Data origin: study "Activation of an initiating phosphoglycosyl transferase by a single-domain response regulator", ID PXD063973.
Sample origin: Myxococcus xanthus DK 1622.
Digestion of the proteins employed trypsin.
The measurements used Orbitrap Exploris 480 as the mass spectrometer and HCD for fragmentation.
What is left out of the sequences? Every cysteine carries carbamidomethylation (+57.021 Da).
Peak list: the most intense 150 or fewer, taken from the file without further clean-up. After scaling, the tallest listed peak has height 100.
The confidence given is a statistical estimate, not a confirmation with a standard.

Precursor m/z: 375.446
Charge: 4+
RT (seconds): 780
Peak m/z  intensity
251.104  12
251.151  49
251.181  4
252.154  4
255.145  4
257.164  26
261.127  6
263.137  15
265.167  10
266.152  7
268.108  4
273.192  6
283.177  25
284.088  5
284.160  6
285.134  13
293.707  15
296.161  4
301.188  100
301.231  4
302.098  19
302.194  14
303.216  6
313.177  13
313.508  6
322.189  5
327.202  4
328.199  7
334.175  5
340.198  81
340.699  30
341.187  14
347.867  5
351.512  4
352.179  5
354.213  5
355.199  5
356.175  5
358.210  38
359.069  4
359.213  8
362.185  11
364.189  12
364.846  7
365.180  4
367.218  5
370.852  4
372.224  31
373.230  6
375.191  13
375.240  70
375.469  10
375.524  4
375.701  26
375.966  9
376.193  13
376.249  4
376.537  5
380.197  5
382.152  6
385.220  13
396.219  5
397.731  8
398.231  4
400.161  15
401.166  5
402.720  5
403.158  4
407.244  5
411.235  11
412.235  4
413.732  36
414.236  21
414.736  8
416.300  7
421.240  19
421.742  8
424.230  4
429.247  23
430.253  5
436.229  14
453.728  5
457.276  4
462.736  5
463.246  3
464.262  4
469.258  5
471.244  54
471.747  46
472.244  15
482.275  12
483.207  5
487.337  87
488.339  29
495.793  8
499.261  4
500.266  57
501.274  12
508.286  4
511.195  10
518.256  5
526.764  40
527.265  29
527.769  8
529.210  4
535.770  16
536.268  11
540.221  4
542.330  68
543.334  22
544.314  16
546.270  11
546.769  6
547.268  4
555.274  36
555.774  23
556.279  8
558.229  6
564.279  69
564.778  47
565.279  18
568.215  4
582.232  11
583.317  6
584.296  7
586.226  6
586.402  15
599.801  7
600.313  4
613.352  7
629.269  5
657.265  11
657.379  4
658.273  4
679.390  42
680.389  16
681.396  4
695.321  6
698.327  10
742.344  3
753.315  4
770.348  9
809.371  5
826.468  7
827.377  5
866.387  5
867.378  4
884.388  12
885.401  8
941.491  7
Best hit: KTAAGEDFHAINPK, probability 99%
Modifications: none | Elemental formula: C66H103N19O21 | Theoretical neutral mass: 1497.7576 Da | Matched intensity: 55% | Bonds covered: 8 of 13 | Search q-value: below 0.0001 | From protein: Glutathione S-transferase (gst, Q1CZB6) | Protein positions: 36-49 | Precursor neutral mass: 1497.755 Da
Peak assignments:
a(3): 273.192
b(3)-H2O: 283.177
GED-H2O internal: 284.088
b(3)-NH3: 284.160
FH internal: 285.134
b(3): 301.188
GED internal: 302.098
b(3) iso1: 302.194
HAI internal: 322.189
y(6)(2+): 340.198
y(6)(2+) iso1: 340.699
y(3)-NH3: 341.187
b(4)-H2O: 354.213
b(4)-NH3: 355.199
FHA internal: 356.175
y(3): 358.210
y(3) iso1: 359.213
b(4): 372.224
b(4) iso1: 373.230
DFH internal: 400.161
DFH internal iso1: 401.166
b(5)-H2O: 411.235
b(5)-H2O iso1: 412.235
y(7)(2+): 413.732
y(7)(2+) iso1: 414.236
y(7)(2+) iso2: 414.736
b(5): 429.247
b(5) iso1: 430.253
HAIN internal: 436.229
y(8)-NH3(2+): 462.736
FHAI internal: 469.258
y(8)(2+): 471.244
y(8)(2+) iso1: 471.747
y(8)(2+) iso2: 472.244
y(9)-H2O(2+): 526.764
y(9)-H2O(2+) iso1: 527.265
y(9)-H2O(2+) iso2: 527.769
y(9)(2+): 535.770
y(9)(2+) iso1: 536.268
y(5): 542.330
y(5) iso1: 543.334
y(10)-H2O(2+): 555.274
y(10)-H2O(2+) iso1: 555.774
y(10)-H2O(2+) iso2: 556.279
y(10)(2+): 564.279
y(10)(2+) iso1: 564.778
y(10)(2+) iso2: 565.279
y(11)(2+): 599.801
y(6): 679.390
y(6) iso1: 680.389
y(6) iso2: 681.396
y(7): 826.468
y(8): 941.491
Likely interfering peptide: HLEKPVHISVNPK (4+), giving b(2) 251.151, b(3) 380.197, y(4) 457.276, b(4) 508.286, y(5) 544.314